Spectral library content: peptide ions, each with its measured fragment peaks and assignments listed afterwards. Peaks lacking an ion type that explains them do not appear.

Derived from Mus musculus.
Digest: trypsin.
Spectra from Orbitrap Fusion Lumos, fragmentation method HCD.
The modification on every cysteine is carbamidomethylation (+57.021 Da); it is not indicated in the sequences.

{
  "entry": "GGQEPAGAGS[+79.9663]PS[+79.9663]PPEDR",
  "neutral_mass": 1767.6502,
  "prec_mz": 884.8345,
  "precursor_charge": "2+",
  "Mz": [169.097, 175.119, 226.119, 243.108, 258.108, 290.146, 372.153, 502.199, 516.242, 595.280, 613.294, 650.273, 668.298, 699.258, 779.370, 877.346, 1003.388, 1131.443, 1299.543],
  "abundance": [0.078, 0.155, 0.080, 0.256, 0.099, 0.119, 0.105, 0.045, 0.064, 0.123, 1.000, 0.259, 0.059, 0.071, 0.527, 0.187, 0.135, 0.108, 0.192],
  "annotation": ["internal PA", "y1", "internal PAG", "b3", "internal QE", "y2", "b4", "y9-H3PO4++", "y4", "y5-H2O", "y5", "y13-H3PO4++", "b8", "y13++", "y7-H3PO4", "y7", "y9-H3PO4", "y11-H3PO4", "y13-H3PO4"]
}
Reliability: firm, 99%